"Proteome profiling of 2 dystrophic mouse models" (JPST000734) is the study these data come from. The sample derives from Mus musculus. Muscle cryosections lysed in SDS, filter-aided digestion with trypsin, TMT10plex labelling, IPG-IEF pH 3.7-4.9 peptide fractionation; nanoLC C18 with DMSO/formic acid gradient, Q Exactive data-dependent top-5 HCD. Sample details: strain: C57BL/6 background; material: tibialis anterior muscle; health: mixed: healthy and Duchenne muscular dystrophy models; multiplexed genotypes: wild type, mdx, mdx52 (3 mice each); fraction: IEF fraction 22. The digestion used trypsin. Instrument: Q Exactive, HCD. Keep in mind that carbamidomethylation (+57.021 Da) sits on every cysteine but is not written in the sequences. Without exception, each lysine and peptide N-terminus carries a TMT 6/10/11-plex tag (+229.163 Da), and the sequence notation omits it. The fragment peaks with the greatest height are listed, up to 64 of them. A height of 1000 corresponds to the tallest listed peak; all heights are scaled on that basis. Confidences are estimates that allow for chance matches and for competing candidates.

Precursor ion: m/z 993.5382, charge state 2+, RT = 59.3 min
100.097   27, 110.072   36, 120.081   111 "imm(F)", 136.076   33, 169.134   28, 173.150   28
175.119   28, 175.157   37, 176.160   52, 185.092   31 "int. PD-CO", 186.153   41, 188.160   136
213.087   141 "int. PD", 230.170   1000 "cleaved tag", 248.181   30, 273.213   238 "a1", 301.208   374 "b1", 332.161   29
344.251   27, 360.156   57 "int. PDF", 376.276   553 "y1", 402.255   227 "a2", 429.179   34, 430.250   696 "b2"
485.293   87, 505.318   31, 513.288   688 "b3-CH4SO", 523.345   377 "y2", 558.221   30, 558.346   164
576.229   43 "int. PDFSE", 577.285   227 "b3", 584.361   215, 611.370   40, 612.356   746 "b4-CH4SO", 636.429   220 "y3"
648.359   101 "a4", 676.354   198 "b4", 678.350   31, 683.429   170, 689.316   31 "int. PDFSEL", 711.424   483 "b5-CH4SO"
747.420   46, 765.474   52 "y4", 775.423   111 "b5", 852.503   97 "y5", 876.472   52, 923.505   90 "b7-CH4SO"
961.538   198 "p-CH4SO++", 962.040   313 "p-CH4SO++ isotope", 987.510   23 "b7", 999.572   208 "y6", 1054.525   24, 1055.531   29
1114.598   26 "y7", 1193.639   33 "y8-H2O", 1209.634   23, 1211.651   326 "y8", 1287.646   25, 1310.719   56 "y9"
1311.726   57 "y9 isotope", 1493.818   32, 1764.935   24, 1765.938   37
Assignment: AEM(+15.99)VVPDFSELFK (firm)
Modified residues: oxidation on M3
Molecular formula: C86[13C]8H146N16[15N]2O26S
Precursor error: +1.7 ppm
Backbone bonds with an ion: 12 of 12
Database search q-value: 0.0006
Measured neutral mass: 1985.062 Da
Residues the ladder does not order: none